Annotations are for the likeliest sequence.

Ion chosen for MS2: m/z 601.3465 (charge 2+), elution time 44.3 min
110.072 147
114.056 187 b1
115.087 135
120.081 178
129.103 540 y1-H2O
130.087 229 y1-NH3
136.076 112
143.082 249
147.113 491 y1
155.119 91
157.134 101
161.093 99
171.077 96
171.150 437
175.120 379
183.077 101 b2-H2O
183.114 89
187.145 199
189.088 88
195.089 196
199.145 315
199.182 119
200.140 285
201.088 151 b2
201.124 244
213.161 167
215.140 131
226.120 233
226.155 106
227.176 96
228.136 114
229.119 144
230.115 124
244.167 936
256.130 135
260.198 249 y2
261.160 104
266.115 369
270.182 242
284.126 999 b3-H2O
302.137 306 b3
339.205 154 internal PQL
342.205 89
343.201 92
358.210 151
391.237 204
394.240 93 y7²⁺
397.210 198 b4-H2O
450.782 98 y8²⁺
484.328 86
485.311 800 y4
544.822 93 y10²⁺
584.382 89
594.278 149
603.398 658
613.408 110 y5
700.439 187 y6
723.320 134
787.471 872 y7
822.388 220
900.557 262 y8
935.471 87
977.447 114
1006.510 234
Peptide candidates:
* (ac)-ASTISSKPQLK [99%]
Elemental formula: C52H92N14O18; Theoretical neutral mass: 1200.6714 Da; Precursor error: +5.9 ppm; Share of listed intensity explained: 41%; Bonds covered: 9 of 10; From protein: Dolichyl-diphosphooligosaccharide--protein glycosyltransferase subunit STT3 (STT3, Q5ALU8); Location: 2-12; Organism: Candida albicans; Precursor neutral mass: 1200.678 Da; Order not shown by the fragments: P8-Q9

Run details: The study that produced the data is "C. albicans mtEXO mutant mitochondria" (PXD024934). The biological material was derived from Candida albicans. Proteolytic enzyme: trypsin. Fragment spectra were generated by HCD and measured on LTQ Orbitrap Elite.